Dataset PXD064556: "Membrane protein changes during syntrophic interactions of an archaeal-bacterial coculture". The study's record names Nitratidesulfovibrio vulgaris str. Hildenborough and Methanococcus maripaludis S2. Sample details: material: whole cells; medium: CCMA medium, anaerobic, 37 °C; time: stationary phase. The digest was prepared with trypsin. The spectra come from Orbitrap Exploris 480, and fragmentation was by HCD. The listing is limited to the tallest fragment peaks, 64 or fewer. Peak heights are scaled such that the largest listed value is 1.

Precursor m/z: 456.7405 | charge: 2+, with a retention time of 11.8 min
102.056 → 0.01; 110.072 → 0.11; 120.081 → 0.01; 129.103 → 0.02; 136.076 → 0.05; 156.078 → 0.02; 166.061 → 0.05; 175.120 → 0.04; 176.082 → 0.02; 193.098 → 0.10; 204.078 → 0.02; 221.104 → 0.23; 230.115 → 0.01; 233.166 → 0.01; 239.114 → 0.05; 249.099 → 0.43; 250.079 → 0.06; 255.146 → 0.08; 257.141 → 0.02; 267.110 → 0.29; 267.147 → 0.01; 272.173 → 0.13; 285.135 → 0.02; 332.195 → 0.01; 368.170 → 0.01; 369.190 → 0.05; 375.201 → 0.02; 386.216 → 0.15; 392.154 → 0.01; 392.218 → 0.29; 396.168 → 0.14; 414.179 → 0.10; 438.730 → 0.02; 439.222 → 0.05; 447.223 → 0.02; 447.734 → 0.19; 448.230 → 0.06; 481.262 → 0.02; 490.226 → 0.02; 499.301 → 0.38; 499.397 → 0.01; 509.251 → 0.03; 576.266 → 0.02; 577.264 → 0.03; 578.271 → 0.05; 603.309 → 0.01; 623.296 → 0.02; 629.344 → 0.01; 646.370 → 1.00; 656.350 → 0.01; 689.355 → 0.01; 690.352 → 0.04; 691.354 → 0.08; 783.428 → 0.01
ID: EHFLNPR
Reliability: 99%
Mods: none
Chemical formula: C41H61N13O11
Monoisotopic mass: 911.4613 Da
Bonds covered: 6 of 6
Protein match: Nitrogen fixation protein NifU (DVU_0665, Q72EB3)
Organism: Nitratidesulfovibrio vulgaris
Fragment ions: 102.056 a1; 110.072 imm. H; 120.081 imm. F; 175.120 y1; 239.114 a2; 249.099 b2-H2O; 255.146 y2-NH3; 257.141 HF-CO internal; 267.110 b2; 272.173 y2; 285.135 HF internal; 369.190 y3-NH3; 375.201 FLN internal; 386.216 y3; 392.218 y6^2+; 396.168 b3-H2O; 414.179 b3; 447.734 prec-H2O^2+; 448.230 prec-NH3^2+; 499.301 y4; 509.251 b4-H2O; 623.296 b5-H2O; 629.344 y5-NH3; 646.370 y5; 783.428 y6